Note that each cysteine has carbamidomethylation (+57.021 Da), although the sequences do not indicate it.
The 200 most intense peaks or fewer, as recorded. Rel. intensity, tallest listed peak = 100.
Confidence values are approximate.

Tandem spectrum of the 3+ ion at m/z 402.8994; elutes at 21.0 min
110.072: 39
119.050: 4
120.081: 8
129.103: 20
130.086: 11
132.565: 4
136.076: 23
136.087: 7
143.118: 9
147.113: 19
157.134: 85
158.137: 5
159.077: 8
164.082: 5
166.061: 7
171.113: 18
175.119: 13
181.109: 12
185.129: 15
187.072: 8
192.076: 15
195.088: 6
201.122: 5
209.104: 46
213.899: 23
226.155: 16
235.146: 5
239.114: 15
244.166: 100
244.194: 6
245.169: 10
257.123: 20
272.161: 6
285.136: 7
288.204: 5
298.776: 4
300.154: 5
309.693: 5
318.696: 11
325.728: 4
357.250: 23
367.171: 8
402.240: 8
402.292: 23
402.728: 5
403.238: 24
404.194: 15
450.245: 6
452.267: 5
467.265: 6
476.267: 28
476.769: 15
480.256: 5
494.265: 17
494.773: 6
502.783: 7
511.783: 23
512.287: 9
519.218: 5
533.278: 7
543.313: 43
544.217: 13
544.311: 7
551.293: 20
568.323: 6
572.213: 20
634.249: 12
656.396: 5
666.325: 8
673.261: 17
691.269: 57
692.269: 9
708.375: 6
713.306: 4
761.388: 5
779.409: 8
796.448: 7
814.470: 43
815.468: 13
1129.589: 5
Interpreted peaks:
244.166: y2
157.134: a2
209.104: internal AH
814.470: y8
543.313: y5
110.072: imm. H
476.267: y9++
511.783: y10++
357.250: y3
129.103: y1-H2O
551.293: b6
147.113: y1
171.113: internal IG
226.155: y2-H2O
185.129: b2
476.769: y9++ isotope
815.468: y8 isotope
181.109: internal AH-CO
130.086: y1-NH3
245.169: y2 isotope
143.118: internal IG-CO
512.287: y10++ isotope
367.171: internal AHGT
159.077: internal GT
187.072: internal GE
533.278: b6-H2O
796.448: y8-H2O
502.783: y10-H2O++
195.088: internal HG
450.245: b5
467.265: y9-H2O++
568.323: y11++
272.161: y5++
300.154: internal IGE
656.396: y6
158.137: a2 isotope
Proposed peptide: AIAHGTIGELPK
Match probability: 0.99
Chemical formula: C54H91N15O16
Share of listed intensity explained: 60%
Bond coverage: 10 of 11
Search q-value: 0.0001
Organism: Danio rerio
Precursor neutral mass: 1205.676 Da
Order not fixed by the main ion series: G8-E9

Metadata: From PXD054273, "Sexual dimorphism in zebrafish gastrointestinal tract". The sample under study is from Danio rerio. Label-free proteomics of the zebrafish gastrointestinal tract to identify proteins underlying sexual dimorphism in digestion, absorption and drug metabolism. Recorded for this sample: material: gastrointestinal tract. The proteins underwent trypsin digestion. Mass spectrometer Q Exactive HF, fragmentation HCD.